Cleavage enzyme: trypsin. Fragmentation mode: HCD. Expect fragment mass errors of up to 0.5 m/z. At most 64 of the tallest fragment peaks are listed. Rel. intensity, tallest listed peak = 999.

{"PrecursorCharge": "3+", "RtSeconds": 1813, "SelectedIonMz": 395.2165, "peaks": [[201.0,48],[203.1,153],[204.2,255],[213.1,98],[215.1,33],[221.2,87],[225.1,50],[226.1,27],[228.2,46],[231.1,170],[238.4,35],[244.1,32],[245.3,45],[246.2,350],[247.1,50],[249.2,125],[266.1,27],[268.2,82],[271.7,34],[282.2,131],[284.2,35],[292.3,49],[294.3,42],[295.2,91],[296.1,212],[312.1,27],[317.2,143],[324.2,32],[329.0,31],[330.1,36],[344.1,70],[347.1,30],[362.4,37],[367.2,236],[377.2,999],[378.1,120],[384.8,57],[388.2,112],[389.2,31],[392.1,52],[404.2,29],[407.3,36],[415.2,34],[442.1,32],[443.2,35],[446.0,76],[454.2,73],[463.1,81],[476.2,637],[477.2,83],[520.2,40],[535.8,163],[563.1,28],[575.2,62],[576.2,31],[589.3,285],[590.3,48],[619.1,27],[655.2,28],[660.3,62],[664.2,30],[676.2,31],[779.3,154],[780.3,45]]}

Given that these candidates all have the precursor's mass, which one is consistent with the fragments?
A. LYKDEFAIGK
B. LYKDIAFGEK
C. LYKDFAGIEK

It's A: LYKDEFAIGK. How many b and y ions match? 10 for A, 7 for B and 8 for C.

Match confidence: 99%
Peak labels:
  204.2 y2 +GK
  317.2 y3 +I
  388.2 y4 +A
  268.2 y5++ +F
  779.3 y7 +DE
  454.2 y8++ +K
  535.8 y9++ +Y
  203.1 b3++ +LYK
  520.2 b4 +D
  249.2 a2
  377.2 a3
  389.2 y4 13C
  780.3 y7 13C